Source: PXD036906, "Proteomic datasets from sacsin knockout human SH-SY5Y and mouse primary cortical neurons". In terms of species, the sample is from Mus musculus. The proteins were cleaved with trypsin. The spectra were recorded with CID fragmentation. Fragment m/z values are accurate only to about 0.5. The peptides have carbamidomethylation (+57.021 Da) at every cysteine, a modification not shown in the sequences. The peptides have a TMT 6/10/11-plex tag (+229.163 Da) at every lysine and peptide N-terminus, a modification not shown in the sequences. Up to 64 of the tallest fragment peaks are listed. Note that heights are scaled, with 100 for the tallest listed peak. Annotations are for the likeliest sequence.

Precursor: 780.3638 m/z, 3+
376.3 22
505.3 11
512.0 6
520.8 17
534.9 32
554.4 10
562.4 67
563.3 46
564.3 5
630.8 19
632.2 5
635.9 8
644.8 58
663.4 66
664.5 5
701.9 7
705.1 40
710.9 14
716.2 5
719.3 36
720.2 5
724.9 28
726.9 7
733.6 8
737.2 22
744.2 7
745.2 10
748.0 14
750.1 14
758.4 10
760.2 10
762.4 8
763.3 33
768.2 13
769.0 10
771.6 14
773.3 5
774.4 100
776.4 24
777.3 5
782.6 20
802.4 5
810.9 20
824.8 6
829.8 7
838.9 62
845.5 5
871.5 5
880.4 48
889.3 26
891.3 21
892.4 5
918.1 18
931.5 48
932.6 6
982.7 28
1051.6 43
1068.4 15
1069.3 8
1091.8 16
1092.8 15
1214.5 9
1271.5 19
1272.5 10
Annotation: {"y1": 376.3, "y2": 505.3, "y3": 562.4, "y4": 663.4, "y5": 776.4, "y6": 891.3, "y7": 1051.6, "y8": 1214.5, "y9": 1271.5, "y10²⁺": 705.1, "y11²⁺": 762.4, "y12²⁺": 810.9, "b4": 632.2, "b5": 719.3, "b7": 931.5, "b8": 1068.4, "b8²⁺": 534.9, "b10²⁺": 644.8, "b11²⁺": 724.9, "b12²⁺": 782.6, "b13²⁺": 838.9, "b14²⁺": 889.3, "b15²⁺": 918.1, "b16²⁺": 982.7, "y5-H2O": 758.4, "y13-H2O²⁺": 845.5, "b9-H2O²⁺": 554.4, "b12-H2O²⁺": 773.3, "b14-H2O²⁺": 880.4, "precursor-H2O³⁺": 774.4, "y4 isotope": 664.5, "b5 isotope": 720.2, "y5 isotope": 777.3, "y6 isotope": 892.4, "b7 isotope": 932.6, "b8 isotope": 1069.3, "y9 isotope": 1272.5}
Potential peptides:
1. ANCGSPDHGYCDLTGEK [0.99]
Modified residues: only the fixed ones; Chemical formula: C91[13C]8H153N25[15N]2O34S2; Calculated monoisotopic mass: 2338.0724 Da; Precursor error: -1.2 ppm; Intensity explained: 74%; Cleavages seen: 13 of 16; Protein: Attractin-like protein 1 (Atrnl1, Q6A051); Protein positions: 250-266; Protein's organism: Mus musculus